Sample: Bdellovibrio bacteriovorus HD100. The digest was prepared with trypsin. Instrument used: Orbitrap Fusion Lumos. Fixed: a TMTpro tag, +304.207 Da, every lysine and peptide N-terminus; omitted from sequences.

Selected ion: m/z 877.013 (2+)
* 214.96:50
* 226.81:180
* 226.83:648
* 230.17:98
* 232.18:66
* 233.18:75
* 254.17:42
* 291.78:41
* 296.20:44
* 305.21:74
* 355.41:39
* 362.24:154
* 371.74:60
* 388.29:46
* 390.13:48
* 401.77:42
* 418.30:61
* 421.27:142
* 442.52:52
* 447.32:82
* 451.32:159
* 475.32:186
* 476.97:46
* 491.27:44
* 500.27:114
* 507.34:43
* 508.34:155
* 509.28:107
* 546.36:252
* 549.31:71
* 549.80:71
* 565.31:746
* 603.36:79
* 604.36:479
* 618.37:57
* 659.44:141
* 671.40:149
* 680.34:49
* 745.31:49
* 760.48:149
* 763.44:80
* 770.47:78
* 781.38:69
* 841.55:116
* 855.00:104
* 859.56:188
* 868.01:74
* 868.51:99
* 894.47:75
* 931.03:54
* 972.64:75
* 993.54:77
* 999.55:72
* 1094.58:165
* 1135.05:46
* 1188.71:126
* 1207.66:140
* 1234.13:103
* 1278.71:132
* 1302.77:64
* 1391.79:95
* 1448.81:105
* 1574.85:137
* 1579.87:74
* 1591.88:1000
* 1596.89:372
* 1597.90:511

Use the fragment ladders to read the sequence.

Precursor m/z 877.013 at 2+ works out to 1752.011 Da neutral mass.

Start at 19.018 (water plus a proton) and follow the y series from the C-terminus:
y? 565.31: +546.29 = residues left unassigned
y? 680.34: +115.03 = D
y? 781.38: +101.04 = T
y? 894.47: +113.09 = L/I
y? 993.54: +99.07 = V
y? 1094.58: +101.04 = T
y? 1207.66: +113.08 = L/I
y? 1278.71: +71.05 = A
y? 1391.79: +113.08 = L/I
Whole peptide (MH+) minus the last y ion: 361.23 = G with the terminal +304.21

b ions in order from the N-terminus, measured from a proton (1.007):
b1 362.24: +361.23 = G with the terminal +304.21
b2 475.32: +113.08 = L/I
b3 546.36: +71.04 = A
b4 659.44: +113.08 = L/I
b5 760.48: +101.04 = T
b6 859.56: +99.08 = V
b7 972.64: +113.08 = L/I
b9 1188.71: +216.07 = a gap, perhaps D + T, or E + S
b10 1302.77: +114.06 = N
End of the b ladder to MH+ - H2O: 432.24 = residues left unassigned

That gives GLALTVLTDN[gap 432.24]; these steps do not settle the rest. L is written for L/I.

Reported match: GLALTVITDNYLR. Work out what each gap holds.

- YLR: calculated 432.249, observed 432.24
Peptide mass: 1752.011 Da (calculated).

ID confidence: 99%
Assigned peaks: 305.21 cleaved tag, 362.24 b1, 447.32 a2, 475.32 b2, 546.36 b3, 565.31 y4, 659.44 b4, 680.34 y5, 760.48 b5, 781.38 y6, 841.55 b6-H2O, 859.56 b6, 868.01 precursor-H2O^2, 868.51 precursor-NH3^2, 894.47 y7, 972.64 b7, 993.54 y8, 1094.58 y9, 1188.71 b9, 1207.66 y10, 1278.71 y11, 1302.77 b10, 1391.79 y12